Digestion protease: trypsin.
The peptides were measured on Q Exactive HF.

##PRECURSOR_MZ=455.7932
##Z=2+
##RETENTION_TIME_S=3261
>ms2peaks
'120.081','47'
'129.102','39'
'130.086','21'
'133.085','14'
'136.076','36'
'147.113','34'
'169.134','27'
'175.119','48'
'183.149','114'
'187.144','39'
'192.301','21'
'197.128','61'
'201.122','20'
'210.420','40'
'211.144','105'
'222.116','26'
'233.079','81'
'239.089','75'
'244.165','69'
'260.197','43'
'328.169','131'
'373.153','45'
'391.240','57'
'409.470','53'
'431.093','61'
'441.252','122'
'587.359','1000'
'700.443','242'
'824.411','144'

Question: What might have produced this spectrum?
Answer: IPLPVMLK
Posterior probability: 0.99

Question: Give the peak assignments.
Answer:
y_1-H2O 129.10
y_1-NH3 130.09
y_1 147.11
PV-CO internal 169.13
a_2 183.15
PV internal 197.13
b_2 211.14
y_2 260.20
PVM internal 328.17
y_3 391.24
LPVM internal 441.25
y_5 587.36
y_6 700.44

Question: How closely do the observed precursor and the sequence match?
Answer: The calculated m/z comes out at 455.7933, for an error of -0.3 ppm.

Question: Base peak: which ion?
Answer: m/z 587.359 is due to y_5, that is, the last 5 residues (PVMLK), charge 1+.

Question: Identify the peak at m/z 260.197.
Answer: The identity of the m/z 260.197 peak is y_2: the last 2 residues (LK), charge 1+.

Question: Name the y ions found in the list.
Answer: y1, y2, y3, y5 and y6.